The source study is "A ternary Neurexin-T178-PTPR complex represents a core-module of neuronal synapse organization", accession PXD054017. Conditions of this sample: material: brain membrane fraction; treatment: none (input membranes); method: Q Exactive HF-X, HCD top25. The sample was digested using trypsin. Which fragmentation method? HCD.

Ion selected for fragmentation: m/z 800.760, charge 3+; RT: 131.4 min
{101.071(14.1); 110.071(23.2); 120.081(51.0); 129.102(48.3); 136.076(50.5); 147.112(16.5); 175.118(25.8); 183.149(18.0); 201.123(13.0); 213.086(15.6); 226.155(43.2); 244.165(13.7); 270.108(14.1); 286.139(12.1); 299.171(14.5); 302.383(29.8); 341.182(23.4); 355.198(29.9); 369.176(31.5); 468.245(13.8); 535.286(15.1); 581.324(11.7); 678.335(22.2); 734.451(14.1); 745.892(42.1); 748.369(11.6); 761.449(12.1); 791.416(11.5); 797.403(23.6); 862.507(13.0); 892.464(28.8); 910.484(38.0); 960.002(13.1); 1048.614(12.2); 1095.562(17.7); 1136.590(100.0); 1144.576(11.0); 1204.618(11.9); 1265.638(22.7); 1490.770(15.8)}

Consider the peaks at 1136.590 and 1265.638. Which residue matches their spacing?
That is a gap of 129.048, so it matches glutamate (E) (residue mass 129.043).

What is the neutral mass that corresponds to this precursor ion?
2399.258 Da = 3 × (m/z − 1.00728).

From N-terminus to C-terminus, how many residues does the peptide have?
21 amino acid residues.

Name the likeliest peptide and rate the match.
IPDGVVTLDPKEPFTISVWMR
Reliability: very strong, 99%
Alternatives: none found

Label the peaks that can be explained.
120.081 [Imm-F]; 175.118 [y1]; 183.149 [a2]; 201.123 [int VT]; 213.086 [int PD]; 226.155 [int PK]; 270.108 [int PDG]; 341.182 [int DPK]; 355.198 [int PKE]; 369.176 [int PDGV]; 468.245 [int PDGVV]; 581.324 [b6]; 678.335 [y5]; 745.892 [y12++]; 791.416 [y6]; 892.464 [y7]; 910.484 [b9]; 960.002 [y16++]; 1095.562 [y19++]; 1136.590 [y9]; 1265.638 [y10]; 1490.770 [y12]

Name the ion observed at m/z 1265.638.
The identity of the m/z 1265.638 peak is y10: the last 10 residues (EPFTISVWMR), charge 1+.

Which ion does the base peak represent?
You are looking at y9 at m/z 1136.590, which corresponds to the last 9 residues (PFTISVWMR), charge 1+.

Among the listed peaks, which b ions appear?
b6 and b9.

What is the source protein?
Calsyntenin-1 (Clstn1, Q9EPL2, Mus musculus), residues 373 to 393; the same sequence is also encoded elsewhere (other genes: 1).